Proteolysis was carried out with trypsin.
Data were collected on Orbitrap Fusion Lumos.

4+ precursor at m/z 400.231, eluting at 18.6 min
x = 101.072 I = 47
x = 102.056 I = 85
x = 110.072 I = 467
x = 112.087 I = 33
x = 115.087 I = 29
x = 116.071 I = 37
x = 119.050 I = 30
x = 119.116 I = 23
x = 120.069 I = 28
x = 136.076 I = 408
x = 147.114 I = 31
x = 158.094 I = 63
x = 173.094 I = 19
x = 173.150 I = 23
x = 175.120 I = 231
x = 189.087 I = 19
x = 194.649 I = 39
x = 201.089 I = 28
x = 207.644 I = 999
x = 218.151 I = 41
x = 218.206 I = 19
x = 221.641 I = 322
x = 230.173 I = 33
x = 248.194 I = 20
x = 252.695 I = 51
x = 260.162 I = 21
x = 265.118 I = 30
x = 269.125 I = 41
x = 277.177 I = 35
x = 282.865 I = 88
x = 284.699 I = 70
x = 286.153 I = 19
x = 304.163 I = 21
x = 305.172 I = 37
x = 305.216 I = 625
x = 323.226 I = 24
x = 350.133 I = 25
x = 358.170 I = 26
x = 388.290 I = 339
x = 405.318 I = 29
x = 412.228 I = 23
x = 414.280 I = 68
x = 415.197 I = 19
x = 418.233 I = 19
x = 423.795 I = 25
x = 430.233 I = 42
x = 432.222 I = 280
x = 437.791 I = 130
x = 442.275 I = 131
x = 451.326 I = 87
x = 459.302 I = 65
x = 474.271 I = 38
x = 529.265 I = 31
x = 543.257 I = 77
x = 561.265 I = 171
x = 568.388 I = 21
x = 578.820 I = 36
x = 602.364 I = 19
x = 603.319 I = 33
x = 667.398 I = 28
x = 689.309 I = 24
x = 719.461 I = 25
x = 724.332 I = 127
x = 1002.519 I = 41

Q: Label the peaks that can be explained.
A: 102.056 imm E; 110.072 imm H; 112.087 imm R-NH3; 136.076 imm Y; 158.094 y1-NH3; 173.094 internal-AE-CO; 175.120 y1; 201.089 internal-AE; 221.641 b1^2+; 286.153 y2-H2O; 304.163 y2; 305.216 whole tag; 350.133 internal-YEG; 358.170 y3-NH3; 414.280 a1; 415.197 y4-NH3; 432.222 y4; 437.791 b2^2+; 442.275 b1; 543.257 y5-H2O; 561.265 y5; 578.820 y7^2+; 724.332 y6

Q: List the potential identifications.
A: [+304.2071]-HK[+304.2071]YEGAER [firm]